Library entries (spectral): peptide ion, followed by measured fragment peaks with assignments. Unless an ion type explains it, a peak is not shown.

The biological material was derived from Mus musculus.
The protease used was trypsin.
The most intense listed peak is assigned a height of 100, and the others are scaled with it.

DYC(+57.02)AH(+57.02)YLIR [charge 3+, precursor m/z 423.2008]
- 110.072[12] "immonium H"
- 133.043[8] "immonium C(cam)"
- 136.076[58] "immonium Y"
- 158.092[9] "y1-NH3"
- 175.119[55] "y1"
- 251.102[79] "a2"
- 288.203[13] "y2"
- 379.719[16] "y5²⁺"
- 415.238[55] "y6²⁺"
- 486.740[57] "y7-NH3²⁺"
- 495.252[100] "y7²⁺"
- 564.350[8] "y4"
- 576.783[13] "y8²⁺"
- 758.430[7] "y5"
Chance of being right: 90%

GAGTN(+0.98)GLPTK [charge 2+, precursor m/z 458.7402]
- 101.071[77] "a2"
- 129.066[55] "b2"
- 129.102[100] "y1-H2O"
- 130.086[29] "y1-NH3"
- 147.113[78] "y1"
- 186.088[21] "b3"
- 248.161[70] "y2"
- 345.215[96] "y3"
- 385.706[37] "y8-H2O²⁺"
- 449.736[24] "parent-H2O²⁺"
- 515.318[35] "y5"
- 630.345[36] "y6"
- 788.415[49] "y8"
Chance of being right: 99%

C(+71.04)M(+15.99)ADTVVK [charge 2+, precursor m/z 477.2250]
- 129.102[100] "y1-H2O"
- 130.086[58] "y1-NH3"
- 147.059[53] "a1"
- 147.113[95] "y1"
- 246.181[49] "y2"
- 258.091[14] "b2-CH4SO"
- 322.089[20] "b2"
- 345.248[14] "y3"
- 445.225[28] "parent-CH4SO²⁺"
- 446.294[27] "y4"
- 508.154[14] "b4"
- 561.324[18] "y5"
- 609.203[19] "b5"
- 632.362[87] "y6"
- 715.398[19] "y7-CH4SO"
- 779.399[18] "y7"
Chance of being right: 90%

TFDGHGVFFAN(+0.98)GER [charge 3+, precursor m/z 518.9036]
- 110.071[22] "immonium H"
- 120.081[100] "immonium F"
- 175.119[17] "y1"
- 221.128[33] "a2"
- 361.182[33] "y3"
- 476.206[15] "y4"
- 547.245[31] "y5"
- 714.318[11] "b7"
- 841.383[17] "y7"
- 861.390[9] "b8"
- 997.474[14] "y9"
Chance of being right: 99%